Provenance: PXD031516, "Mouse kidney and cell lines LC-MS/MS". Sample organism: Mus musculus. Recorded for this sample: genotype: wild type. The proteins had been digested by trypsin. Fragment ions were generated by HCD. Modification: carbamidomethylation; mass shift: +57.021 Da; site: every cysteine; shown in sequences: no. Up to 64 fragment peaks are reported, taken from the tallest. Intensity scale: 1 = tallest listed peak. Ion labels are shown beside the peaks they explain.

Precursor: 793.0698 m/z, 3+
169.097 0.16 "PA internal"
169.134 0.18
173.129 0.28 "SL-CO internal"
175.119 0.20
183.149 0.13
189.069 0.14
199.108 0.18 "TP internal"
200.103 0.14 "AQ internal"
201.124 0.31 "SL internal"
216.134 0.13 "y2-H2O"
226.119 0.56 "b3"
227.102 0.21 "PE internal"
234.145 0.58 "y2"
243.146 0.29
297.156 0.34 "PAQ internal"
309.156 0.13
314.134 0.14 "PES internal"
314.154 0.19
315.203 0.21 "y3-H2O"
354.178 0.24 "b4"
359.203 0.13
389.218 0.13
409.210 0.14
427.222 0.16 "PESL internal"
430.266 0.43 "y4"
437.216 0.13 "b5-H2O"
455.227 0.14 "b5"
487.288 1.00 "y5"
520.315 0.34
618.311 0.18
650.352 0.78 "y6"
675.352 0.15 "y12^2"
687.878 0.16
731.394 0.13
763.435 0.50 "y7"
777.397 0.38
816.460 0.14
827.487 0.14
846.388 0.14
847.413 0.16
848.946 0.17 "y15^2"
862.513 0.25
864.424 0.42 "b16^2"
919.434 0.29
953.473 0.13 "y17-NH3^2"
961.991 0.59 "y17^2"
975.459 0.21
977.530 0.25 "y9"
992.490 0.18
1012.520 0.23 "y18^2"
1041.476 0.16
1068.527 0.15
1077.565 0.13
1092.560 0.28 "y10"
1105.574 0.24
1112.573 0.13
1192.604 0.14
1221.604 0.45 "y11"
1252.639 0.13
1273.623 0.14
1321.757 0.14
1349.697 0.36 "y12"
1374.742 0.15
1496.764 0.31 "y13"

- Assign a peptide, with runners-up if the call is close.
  {"GPAQTPESLFKEDDVLYGPVSK": 0.99}